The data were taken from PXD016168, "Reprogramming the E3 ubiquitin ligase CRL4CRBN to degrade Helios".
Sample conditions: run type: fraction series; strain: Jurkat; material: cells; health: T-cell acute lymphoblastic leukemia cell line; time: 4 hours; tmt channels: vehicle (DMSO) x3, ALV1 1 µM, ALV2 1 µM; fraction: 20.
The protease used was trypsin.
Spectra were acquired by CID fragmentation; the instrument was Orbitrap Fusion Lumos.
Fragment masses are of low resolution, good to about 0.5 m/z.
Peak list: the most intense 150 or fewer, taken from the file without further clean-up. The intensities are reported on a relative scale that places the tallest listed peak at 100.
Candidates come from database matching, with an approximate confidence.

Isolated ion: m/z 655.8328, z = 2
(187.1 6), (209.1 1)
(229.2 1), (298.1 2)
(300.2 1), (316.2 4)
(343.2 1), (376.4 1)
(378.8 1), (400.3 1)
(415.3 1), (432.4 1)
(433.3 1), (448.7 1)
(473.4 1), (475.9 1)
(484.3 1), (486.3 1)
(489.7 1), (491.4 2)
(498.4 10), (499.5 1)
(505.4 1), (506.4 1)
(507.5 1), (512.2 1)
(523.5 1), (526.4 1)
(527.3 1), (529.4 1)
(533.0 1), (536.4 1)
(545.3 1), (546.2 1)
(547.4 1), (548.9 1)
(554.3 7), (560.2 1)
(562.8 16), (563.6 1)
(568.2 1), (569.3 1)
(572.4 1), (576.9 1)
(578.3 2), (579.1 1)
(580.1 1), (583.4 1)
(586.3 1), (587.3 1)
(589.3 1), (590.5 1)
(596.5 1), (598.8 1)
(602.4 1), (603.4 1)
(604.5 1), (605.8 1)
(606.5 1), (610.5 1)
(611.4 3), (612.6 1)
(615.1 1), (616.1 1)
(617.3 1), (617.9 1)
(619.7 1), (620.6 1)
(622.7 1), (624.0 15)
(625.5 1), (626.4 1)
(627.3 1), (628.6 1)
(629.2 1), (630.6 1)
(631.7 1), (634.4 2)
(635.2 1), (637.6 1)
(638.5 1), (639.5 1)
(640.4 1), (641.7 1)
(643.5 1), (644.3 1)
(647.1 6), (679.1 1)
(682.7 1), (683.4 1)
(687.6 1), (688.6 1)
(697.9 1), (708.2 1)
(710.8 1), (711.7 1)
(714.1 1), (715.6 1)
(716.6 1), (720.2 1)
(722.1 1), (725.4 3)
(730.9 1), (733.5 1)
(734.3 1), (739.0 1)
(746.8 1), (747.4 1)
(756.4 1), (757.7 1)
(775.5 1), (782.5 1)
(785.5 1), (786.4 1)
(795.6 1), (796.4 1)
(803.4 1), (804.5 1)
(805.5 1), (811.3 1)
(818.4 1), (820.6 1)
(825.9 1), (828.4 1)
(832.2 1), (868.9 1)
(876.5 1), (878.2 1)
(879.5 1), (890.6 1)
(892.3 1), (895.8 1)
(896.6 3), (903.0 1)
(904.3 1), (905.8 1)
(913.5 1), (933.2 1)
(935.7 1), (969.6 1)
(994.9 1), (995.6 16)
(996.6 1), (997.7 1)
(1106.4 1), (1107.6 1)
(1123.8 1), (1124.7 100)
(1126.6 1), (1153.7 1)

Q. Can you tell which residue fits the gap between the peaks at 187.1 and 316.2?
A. That is a gap of 129.1, so it matches glutamate (E) (residue mass 129.0).

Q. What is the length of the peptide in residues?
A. Peptide length = 11 residues.

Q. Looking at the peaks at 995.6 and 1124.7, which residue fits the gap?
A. Spacing 129.1 -> glutamate (E), residue mass 129.0.

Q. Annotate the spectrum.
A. y2 = 187.1, y3-H2O = 298.1, y3 = 316.2, b4 = 578.3, precursor-H2O(2+) = 647.1, b5 = 725.4, b7 = 896.6, b8 = 995.6, b8+i = 996.6, b9 = 1124.7

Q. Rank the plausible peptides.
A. [TMT6plex]-GGFSFGNVEPA
Certainty: 99%